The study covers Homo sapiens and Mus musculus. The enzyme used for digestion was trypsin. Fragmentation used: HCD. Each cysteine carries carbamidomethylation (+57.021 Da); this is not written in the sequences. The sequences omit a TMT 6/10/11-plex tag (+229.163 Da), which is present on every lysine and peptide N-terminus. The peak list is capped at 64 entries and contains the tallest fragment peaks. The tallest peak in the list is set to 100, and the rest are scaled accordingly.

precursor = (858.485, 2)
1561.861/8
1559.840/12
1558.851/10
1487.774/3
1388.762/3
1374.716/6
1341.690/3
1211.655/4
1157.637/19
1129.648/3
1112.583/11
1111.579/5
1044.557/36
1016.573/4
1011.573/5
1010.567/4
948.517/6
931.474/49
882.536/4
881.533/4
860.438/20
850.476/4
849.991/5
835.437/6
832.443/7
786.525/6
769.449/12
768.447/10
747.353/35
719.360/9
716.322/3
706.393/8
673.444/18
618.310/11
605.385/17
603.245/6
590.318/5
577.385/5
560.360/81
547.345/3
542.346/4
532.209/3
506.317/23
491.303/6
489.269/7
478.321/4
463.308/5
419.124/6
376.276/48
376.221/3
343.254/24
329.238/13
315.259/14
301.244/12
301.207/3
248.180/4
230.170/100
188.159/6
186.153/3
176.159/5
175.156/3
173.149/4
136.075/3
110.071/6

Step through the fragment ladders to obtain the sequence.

Given a precursor m/z of 858.485 and a charge of 2+, the neutral mass equals 1714.955 Da.

y ladder as read from the C-terminus, with water plus a proton (19.018) as the base:
y1 376.276: +357.258 = K(+229.16)
y2 491.303: +115.027 = D
y4 706.393: +215.090 = possibly N + T, or Q + S (order not shown)
y5 835.437: +129.044 = E
y6 948.517: +113.080 = L/I
y7 1111.579: +163.062 = Y
From the last y ion to the whole peptide (MH+): 604.38 = residues left unassigned

Stepping through the b ions from the N-terminus, beginning from a proton (1.007):
b1 343.254: +342.247 = L/I with the terminal +229.16
b2 506.317: +163.063 = Y
b3 605.385: +99.068 = V
b4 768.447: +163.062 = Y
b5 881.533: +113.086 = L/I
b6 1010.567: +129.034 = E

These steps get as far as LYVYLE[gap 215.090]DK, leaving the gaps open. Mass does not tell L from I, so L stands for either.

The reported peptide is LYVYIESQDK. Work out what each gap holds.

215.090: SQ, 215.091 by calculation
Total: 1714.955 Da calculated, 1714.955 Da from the precursor.

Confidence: confident, 99%
Peak labels: tag ion 230.170, y1 376.276, b1 343.254, b2 506.317, b3 605.385, a1 315.259, b4 768.447, y4 706.393, y2 491.303, y6 948.517, y5 835.437, y7 1111.579, a3 577.385, b6 1010.567, b5 M+1 882.536, b5 881.533, a2 478.321, internal VYI 376.221, imm Y 136.075